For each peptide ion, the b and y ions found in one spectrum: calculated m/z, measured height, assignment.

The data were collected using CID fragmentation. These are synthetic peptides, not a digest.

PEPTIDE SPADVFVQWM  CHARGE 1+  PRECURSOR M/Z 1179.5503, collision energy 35
1030.499  100 b9
995.466  8 y8
844.420  51 b8
809.401  2 y6
716.361  39 b7
710.333  9 y5
617.293  9 b6
563.265  1 y4
470.225  3 b5

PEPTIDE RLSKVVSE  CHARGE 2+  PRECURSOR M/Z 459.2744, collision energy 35
770.488  3 b7
761.440  3 y7
683.456  100 b6
648.356  2 y6
584.388  45 b5
485.319  18 b4
433.229  4 y4
385.748  19 b7^2
381.224  3 y7^2
357.224  4 b3
342.232  36 b6^2
334.161  13 y3
292.698  5 b5^2
270.192  3 b2
235.092  72 y2
148.060  12 y1

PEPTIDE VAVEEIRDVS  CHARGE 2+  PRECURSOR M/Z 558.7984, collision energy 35
1011.547  4 b9
946.484  6 y8
912.479  21 b8
847.416  10 y7
797.452  4 b7
718.373  6 y6
641.350  5 b6
589.330  6 y5
528.266  6 b5
509.264  1 y9^2
506.277  100 b9^2
476.246  8 y4
473.746  9 y8^2
456.743  32 b8^2
399.224  5 b4
270.181  4 b3
171.113  1 b2

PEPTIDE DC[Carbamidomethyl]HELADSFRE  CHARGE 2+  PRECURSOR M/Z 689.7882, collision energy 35
1103.512  17 y9
1075.415  2 b9
966.453  46 y8
928.346  5 b8
841.315  38 b7
837.410  62 y7
726.288  23 b6
724.326  52 y6
655.250  28 b5
653.289  38 y5
632.275  98 y10^2
616.262  22 b10^2
552.259  100 y9^2
542.166  36 b4
538.262  54 y4
451.230  7 y3
413.124  12 b3
362.667  4 y6^2
304.162  14 y2
276.065  3 b2

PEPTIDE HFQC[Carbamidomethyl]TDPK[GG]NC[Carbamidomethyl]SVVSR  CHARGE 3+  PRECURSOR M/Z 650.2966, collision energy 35
1160.584  1 y9
906.412  4 y14^2
844.369  2 b13^2
832.878  2 y13^2
821.393  16 y7
794.835  1 b12^2
789.298  56 b6
768.848  2 y12^2
745.301  1 b11^2
707.350  8 y6
701.785  1 b10^2
674.271  2 b5
638.309  5 y10^2
621.770  5 b9^2
580.796  100 y9^2
573.224  5 b4
564.748  4 b8^2
547.320  7 y5
460.288  3 y4
413.193  2 b3
395.153  2 b6^2
361.219  5 y3
285.135  3 b2
262.151  3 y2

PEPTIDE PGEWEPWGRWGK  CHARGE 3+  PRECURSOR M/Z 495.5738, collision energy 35
1015.511  1 y8
886.468  24 y7
789.415  14 y6
696.299  14 b6
694.331  87 y11^2
669.804  6 b11^2
665.820  40 y10^2
641.294  2 b10^2
603.336  42 y5
601.299  21 y9^2
599.246  42 b5
548.254  4 b9^2
546.315  2 y4
508.259  2 y8^2
470.203  12 b4
443.738  100 y7^2
395.211  6 y6^2
390.214  3 y3
302.172  2 y5^2
284.124  24 b3
204.134  1 y2
155.081  6 b2

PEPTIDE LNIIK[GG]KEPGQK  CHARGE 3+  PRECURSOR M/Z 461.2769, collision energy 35
696.440  1 b5
686.383  2 y6
634.870  40 y10^2
618.359  1 b10^2
577.848  100 y9^2
558.288  3 y5
521.306  50 y8^2
477.293  6 b7^2
464.764  2 y7^2
429.246  23 y4
343.695  2 y6^2
341.218  6 b3
228.134  19 b2
215.126  1 y4^2

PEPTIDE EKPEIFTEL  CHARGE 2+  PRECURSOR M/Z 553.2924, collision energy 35
974.483  33 b8
848.440  97 y7
845.440  21 b7
744.393  22 b6
622.345  12 y5
597.324  39 b5
509.261  100 y4
487.745  54 b8^2
484.240  7 b4
423.224  3 b7^2
362.192  48 y3
261.145  17 y2
258.145  4 b2

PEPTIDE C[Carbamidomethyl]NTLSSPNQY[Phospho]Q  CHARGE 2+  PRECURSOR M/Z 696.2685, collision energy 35
1245.461  20 b10
1016.408  6 y8
1002.431  52 b9
903.324  74 y7
874.372  35 b8
816.292  85 y6
760.329  3 b7
729.260  95 y5
663.277  100 b6
632.208  32 y4
576.245  61 b5
518.165  35 y3
489.213  47 b4
390.106  41 y2
376.129  7 b3
275.081  10 b2